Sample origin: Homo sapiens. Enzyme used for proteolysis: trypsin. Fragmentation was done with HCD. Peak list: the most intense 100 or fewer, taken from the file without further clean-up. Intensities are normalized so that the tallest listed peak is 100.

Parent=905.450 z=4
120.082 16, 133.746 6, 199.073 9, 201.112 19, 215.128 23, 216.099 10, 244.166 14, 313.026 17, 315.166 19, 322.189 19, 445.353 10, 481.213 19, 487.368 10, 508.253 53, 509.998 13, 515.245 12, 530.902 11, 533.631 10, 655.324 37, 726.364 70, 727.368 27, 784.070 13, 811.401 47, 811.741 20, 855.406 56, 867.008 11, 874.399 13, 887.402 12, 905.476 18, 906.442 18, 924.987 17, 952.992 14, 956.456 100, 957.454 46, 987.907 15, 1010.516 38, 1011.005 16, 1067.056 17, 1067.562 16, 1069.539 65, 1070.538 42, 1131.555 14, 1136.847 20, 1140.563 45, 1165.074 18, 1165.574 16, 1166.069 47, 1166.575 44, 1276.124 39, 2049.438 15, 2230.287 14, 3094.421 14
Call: MVFHITTGSQEFDKLLGGGIESMAITEAFGEFR (good)
Modified residues: none
Calculated monoisotopic mass: 3617.7534 Da
Cleavages seen: 11 of 32
Organism: Homo sapiens
Observed mass: 3617.771 Da
Order not shown by the fragments: M1-H4, I5-K14, L15-G17, G18-M23, G30-E31, F32-R33
Matched peaks: 322.189 (y2) | 508.253 (y4) | 655.324 (y5) | 726.364 (y6) | 855.406 (y7) | 956.456 (y8) | 1069.539 (y9) | 1140.563 (y10) | 515.245 (b4) | 811.401 (b14(2+)) | 952.992 (b17(2+)) | 1166.069 (b22-17(2+)) | 216.099 (SQ internal) | 481.213 (FGEF internal) | 120.082 (imm. F) | 727.368 (y6 isotope) | 957.454 (y8 isotope) | 1070.538 (y9 isotope) | 1166.575 (b22-17(2+) isotope)